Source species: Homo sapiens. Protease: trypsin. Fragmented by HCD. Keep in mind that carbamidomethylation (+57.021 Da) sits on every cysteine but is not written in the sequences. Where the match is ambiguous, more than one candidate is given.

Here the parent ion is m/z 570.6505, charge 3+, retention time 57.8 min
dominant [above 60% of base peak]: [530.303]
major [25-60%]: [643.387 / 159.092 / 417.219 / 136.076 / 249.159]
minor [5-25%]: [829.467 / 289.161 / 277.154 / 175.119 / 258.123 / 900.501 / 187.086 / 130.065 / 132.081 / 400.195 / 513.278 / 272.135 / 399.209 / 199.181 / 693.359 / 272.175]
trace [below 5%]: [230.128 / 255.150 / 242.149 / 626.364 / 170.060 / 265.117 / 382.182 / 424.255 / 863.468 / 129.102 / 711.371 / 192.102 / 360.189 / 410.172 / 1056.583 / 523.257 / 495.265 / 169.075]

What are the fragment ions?
175.119,y1
289.161,y2
417.219,y3
530.303,y4
643.387,y5
829.467,y6
900.501,y7
1056.583,y9
277.154,b2
711.371,b6
272.135,y2-NH3
399.209,y3-H2O
400.195,y3-NH3
513.278,y4-NH3
626.364,y5-NH3
523.257,b4-H2O
693.359,b6-H2O
863.468,b8-H2O
249.159,a2
230.128,int(AW-CO)
242.149,int(LQ)
258.123,int(AW)
265.117,int(YT)
136.076,immonium Y
159.092,immonium W

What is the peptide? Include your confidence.
LYYTLGVAWLLQNR
Reliability: secure, 99%

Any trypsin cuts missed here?
Zero.

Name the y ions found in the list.
y1, y2, y3, y4, y5, y6, y7 and y9.

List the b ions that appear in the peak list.
b2 and b6.